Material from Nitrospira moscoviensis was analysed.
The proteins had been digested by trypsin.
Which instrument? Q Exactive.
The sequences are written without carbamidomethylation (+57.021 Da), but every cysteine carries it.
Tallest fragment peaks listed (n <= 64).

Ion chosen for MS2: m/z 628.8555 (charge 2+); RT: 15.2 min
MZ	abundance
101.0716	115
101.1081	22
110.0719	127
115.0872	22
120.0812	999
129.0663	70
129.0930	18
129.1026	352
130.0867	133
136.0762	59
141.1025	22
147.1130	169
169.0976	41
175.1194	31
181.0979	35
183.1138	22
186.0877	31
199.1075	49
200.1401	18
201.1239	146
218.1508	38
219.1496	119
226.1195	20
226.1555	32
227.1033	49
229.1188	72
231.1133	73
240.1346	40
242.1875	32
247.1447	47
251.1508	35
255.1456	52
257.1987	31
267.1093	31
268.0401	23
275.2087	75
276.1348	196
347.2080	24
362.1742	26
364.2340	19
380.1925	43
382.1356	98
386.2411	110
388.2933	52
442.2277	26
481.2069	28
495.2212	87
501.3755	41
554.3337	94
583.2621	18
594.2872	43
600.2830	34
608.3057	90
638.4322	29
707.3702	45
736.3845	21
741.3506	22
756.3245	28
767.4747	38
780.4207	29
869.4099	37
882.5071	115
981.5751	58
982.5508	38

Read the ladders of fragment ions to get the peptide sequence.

Charge 2+ and m/z 628.8555 put the neutral mass of the precursor at 1255.696 Da.

y series, C-terminal residue first, counted from water plus a proton (19.018):
y1 147.1130: +128.0952 = K
y2 275.2087: +128.0957 = K
y3 388.2933: +113.0846 = L/I
y4 501.3755: +113.0822 = L/I
y5 638.4322: +137.0567 = H
y6 767.4747: +129.0425 = E
y7 882.5071: +115.0324 = D
y8 981.5751: +99.0680 = V
Remainder from the last y ion to MH+: 275.13 = possibly F + Q, or K + M(+15.99)

b-ion series, N-terminus onward, starting at 1.007 (a proton):
b 129.0663: +128.0590 = possibly Q, or A + G
b 276.1348: +147.0685 = F
b 756.3245: +480.1897 = residues left unassigned
b 869.4099: +113.0854 = L/I
Final b -> MH+ less water: 369.28 = residues left unassigned

These singly charged ions give only part of the sequence: {128.0590}FVDEHLLKK. Any L could be I.

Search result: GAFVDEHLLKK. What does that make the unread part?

Gap 128.0590 -> GA (128.059)
Whole peptide: calculated 1255.692 Da, measured 1255.696.

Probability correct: 99%
Peak labels: 101.0716: a2+ | 101.1081: imm K | 110.0719: imm H | 120.0812: imm F | 129.0663: b2+ | 129.1026: y1-H2O+ | 130.0867: y1-NH3+ | 147.1130: y1+ | 219.1496: int(FV-CO) | 242.1875: int(LK) | 247.1447: int(FV) | 251.1508: int(HL) | 257.1987: y2-H2O+ | 267.1093: int(EH) | 275.2087: y2+ | 276.1348: b3+ | 362.1742: int(FVD) | 364.2340: int(HLL) | 380.1925: int(EHL) | 382.1356: int(DEH) | 388.2933: y3+ | 481.2069: int(VDEH) | 495.2212: int(DEHL) | 501.3755: y4+ | 638.4322: y5+ | 756.3245: b7+ | 767.4747: y6+ | 869.4099: b8+ | 882.5071: y7+ | 981.5751: y8+